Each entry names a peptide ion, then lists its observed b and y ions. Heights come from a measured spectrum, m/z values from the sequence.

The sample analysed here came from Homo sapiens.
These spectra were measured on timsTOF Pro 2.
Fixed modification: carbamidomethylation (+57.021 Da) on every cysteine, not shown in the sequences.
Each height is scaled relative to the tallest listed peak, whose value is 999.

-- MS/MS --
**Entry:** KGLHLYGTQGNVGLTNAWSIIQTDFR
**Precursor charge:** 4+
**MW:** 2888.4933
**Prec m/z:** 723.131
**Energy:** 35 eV
质荷比	相对强度	归属
275.18	284	b5(2+)
322.19	672	y2
436.27	198	b4
437.21	319	y3
499.77	500	b9(2+)
528.29	405	b10(2+)
538.26	388	y4
549.35	207	b5
583.30	344	y9(2+)
585.31	241	b11(2+)
634.84	448	b12(2+)
663.35	999	b13(2+)
666.32	405	y5
719.89	388	b14(2+)
779.40	534	y6
811.42	86	y14(2+)
827.44	215	b16(2+)
862.96	336	b17(2+)
870.48	517	b8
892.49	301	y7
956.00	86	b18(2+)
979.52	95	y8
998.54	276	b9
999.51	431	b19(2+)
1055.56	362	b10
1165.60	95	y9
1169.61	224	b11
1268.67	612	b12
1325.70	422	b13
1352.70	413	y24(2+)
1621.83	172	y14

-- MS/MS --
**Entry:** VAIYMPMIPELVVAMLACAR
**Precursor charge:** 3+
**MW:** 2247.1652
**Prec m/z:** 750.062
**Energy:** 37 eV
质荷比	相对强度	归属
406.19	835	y3
477.22	602	y4
590.31	315	y5
721.35	657	y6
792.39	520	y7
806.39	150	b7
891.45	807	y8
919.48	766	b8
1357.73	999	b12

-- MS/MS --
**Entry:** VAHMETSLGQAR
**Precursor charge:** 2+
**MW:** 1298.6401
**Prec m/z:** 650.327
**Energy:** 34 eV
质荷比	相对强度	归属
246.16	134	y2
308.17	526	b3
374.21	83	y3
431.24	463	y4
439.21	122	b4
544.32	244	y5
568.25	183	b5
631.35	473	y6
669.30	225	b6
732.40	700	y7
756.33	110	b7
861.44	898	y8
869.42	85	b8
926.44	69	b9
992.48	999	y9
1054.50	51	b10
1125.54	134	b11
1129.54	158	y10
1200.58	20	y11

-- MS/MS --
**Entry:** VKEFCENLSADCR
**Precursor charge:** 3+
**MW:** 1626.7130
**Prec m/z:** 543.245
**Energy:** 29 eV
质荷比	相对强度	归属
228.17	169	b2
335.15	999	y2
450.18	689	y3
521.21	464	y4
608.25	886	y5
664.31	141	b5
793.35	478	b6
835.37	338	y7
907.40	563	b7
964.42	324	y8
1124.45	155	y9